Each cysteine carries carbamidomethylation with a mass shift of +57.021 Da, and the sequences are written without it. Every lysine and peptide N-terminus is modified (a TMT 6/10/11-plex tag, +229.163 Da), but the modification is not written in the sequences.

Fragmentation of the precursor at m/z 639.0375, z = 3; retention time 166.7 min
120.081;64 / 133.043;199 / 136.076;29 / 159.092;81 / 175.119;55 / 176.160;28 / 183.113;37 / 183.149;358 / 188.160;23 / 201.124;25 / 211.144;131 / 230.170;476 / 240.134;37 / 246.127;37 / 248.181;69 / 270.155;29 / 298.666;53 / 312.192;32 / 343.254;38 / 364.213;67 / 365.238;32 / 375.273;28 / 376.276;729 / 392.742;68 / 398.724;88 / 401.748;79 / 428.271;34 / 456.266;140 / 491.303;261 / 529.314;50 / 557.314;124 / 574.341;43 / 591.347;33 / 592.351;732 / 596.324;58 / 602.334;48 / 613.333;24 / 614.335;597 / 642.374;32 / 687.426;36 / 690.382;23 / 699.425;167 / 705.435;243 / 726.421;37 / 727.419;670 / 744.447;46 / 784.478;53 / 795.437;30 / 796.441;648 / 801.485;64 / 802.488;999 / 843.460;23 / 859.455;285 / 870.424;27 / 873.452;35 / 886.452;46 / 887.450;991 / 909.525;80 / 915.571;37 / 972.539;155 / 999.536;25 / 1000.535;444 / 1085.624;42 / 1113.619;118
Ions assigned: y1 +K 376.28; y2 +D 491.30; y3 +T 592.35; y4 +L 705.44; y5 +P 802.49; y5++ 401.75; y6 +L 915.57; b2 +PE 456.27; b3 +T 557.31; b4 +G 614.34; b5 +L 727.42; b6 +C 887.45; b7 +L 1000.54; b8 +L 1113.62; y3-H2O 574.34; y4-H2O 687.43; y5-H2O 784.48; y5-H2O++ 392.74; b4-H2O 596.32; a2 428.27; a3 529.31; a5 699.43; a6 859.46; a7 972.54; a8 1085.62; internal LP-CO 183.15; internal LP 211.14; internal PLT 312.19; Imm-C(cam) 133.04; tag ion 230.17
Candidates: {"PETGLCLLPLTDK": 0.99}
Modified residues: only the fixed ones; Chemical formula: C80[13C]8H149N17[15N]2O25S; Precursor error: +0.3 ppm; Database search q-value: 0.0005; From protein: Plectin (PLEC, Q15149); Position in protein: 3012-3024; Taxon: Homo sapiens; Precursor neutral mass: 1914.091 Da; Peptide ends: one end was not made by the enzyme; Order taken from the database: P1-E2

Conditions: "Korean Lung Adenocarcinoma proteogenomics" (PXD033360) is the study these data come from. Biological source: Homo sapiens. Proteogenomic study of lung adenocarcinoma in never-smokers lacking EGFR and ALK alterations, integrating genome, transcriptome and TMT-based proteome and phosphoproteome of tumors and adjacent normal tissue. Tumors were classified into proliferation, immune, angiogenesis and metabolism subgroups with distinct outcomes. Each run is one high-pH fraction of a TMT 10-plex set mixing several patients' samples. Conditions of this sample: material: lung tissue; clinical group: never-smoker lung adenocarcinoma without EGFR or ALK alteration; extract: tryptic peptides, high-pH reversed-phase fraction, global proteome; fraction: 8. The sample was digested using trypsin. Instrument: Q Exactive, HCD.